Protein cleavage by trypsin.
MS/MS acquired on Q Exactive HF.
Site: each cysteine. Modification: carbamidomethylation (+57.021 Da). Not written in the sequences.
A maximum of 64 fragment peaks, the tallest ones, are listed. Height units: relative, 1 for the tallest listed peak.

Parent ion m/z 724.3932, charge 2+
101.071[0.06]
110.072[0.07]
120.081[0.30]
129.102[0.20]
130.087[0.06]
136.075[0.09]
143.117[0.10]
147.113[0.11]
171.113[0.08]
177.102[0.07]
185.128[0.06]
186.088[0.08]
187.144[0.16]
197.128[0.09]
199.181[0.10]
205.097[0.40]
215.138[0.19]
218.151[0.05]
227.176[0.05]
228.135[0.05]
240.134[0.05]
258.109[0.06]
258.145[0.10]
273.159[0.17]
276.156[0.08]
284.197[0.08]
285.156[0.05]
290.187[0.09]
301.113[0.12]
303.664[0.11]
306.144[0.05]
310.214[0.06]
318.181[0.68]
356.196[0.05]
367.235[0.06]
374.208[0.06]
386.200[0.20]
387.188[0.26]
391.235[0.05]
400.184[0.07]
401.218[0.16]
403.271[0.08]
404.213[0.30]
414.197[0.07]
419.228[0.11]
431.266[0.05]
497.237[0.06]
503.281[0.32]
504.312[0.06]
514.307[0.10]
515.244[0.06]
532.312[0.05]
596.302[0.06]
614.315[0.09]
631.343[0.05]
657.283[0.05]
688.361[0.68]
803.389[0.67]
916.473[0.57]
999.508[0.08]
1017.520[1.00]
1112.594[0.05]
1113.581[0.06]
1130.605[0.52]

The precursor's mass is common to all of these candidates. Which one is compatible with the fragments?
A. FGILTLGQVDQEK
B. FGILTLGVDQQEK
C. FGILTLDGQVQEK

Choose C, FGILTLDGQVQEK. In terms of matched b and y ions, the counts are 11 for A, 11 for B and 14 for C.

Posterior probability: 0.99
Explained peaks:
- 101.071: immonium Q
- 120.081: immonium F
- 129.102: y1-H2O
- 130.087: y1-NH3
- 143.117: internal-GI-CO
- 147.113: y1
- 171.113: internal-GI
- 177.102: a2
- 186.088: internal-GQ
- 187.144: internal-LT-CO
- 197.128: internal-LT-H2O
- 199.181: internal-IL-CO
- 205.097: b2
- 215.138: internal-LT
- 227.176: internal-IL
- 228.135: internal-QV
- 258.109: internal-QE
- 258.145: y2-H2O
- 276.156: y2
- 284.197: internal-GIL
- 285.156: internal-GQV
- 290.187: a3
- 301.113: internal-DGQ
- 318.181: b3
- 386.200: y3-H2O
- 387.188: y3-NH3
- 400.184: internal-DGQV
- 403.271: a4
- 404.213: y3
- 414.197: internal-LDGQ
- 431.266: b4
- 503.281: y4
- 514.307: b5-H2O
- 532.312: b5
- 614.315: y5-NH3
- 631.343: y5
- 688.361: y6
- 803.389: y7
- 916.473: y8
- 999.508: y9-H2O
- 1017.520: y9
- 1112.594: y10-H2O
- 1113.581: y10-NH3
- 1130.605: y10